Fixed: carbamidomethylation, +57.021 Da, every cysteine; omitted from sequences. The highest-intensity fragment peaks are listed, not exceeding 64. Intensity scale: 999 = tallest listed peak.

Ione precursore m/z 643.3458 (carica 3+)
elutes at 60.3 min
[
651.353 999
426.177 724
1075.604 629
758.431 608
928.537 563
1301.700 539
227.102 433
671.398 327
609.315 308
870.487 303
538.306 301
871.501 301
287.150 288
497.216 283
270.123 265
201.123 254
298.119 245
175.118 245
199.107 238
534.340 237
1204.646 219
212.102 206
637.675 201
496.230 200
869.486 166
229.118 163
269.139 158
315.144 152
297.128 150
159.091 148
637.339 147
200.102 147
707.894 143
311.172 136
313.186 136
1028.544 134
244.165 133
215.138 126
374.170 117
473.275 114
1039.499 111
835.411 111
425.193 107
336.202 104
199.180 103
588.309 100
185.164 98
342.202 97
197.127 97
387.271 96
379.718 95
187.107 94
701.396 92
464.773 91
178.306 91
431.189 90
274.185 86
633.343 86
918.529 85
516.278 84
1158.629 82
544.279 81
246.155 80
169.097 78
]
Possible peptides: unassigned

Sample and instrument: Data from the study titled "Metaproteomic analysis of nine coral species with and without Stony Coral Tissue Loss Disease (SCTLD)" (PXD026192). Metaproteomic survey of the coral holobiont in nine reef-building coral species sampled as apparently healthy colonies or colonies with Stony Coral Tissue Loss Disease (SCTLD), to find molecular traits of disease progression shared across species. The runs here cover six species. Conditions of this sample: organism: Dichocoenia stokesii; material: coral nubbin (tissue with skeleton). Digestion was done with trypsin. The data come from Orbitrap Fusion Lumos.